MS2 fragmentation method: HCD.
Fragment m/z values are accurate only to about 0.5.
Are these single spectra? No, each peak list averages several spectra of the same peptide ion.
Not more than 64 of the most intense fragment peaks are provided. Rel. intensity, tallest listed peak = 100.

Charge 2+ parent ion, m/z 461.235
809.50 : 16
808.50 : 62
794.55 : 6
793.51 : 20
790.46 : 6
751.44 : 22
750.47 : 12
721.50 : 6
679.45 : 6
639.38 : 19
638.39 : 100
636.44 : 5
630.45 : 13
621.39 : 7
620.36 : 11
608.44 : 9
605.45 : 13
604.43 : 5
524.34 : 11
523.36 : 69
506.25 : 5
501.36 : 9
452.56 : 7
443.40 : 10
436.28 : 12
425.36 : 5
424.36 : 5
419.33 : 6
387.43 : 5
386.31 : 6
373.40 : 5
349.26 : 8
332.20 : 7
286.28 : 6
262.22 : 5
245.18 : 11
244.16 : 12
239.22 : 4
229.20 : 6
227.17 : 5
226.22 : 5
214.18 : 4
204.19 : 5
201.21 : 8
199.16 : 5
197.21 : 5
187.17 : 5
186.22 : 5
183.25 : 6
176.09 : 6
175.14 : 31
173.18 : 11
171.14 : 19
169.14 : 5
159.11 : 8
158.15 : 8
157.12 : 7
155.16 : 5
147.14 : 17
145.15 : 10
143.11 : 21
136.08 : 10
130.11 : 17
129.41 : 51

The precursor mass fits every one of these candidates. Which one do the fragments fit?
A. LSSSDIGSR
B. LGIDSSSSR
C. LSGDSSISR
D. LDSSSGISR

B, i.e. LGIDSSSSR. Counting the matched b and y ions gives 5 for A, 9 for B, 7 for C and 4 for D.

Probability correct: 0.99
Fragment assignments: {"a2": 143.11, "y1-18": 157.12, "y1-17": 158.15, "b2": 171.14, "y1": 175.14, "y2-18": 244.16, "y2": 262.22, "y3-17": 332.20, "y3": 349.26, "y4-17": 419.33, "y4": 436.28, "y5-17": 506.25, "y5": 523.36, "y5 M+1": 524.34, "y6-18": 620.36, "y6": 638.39, "y6 M+1": 639.38, "y7": 751.44, "y8-18": 790.46, "y8": 808.50, "y8 M+1": 809.50}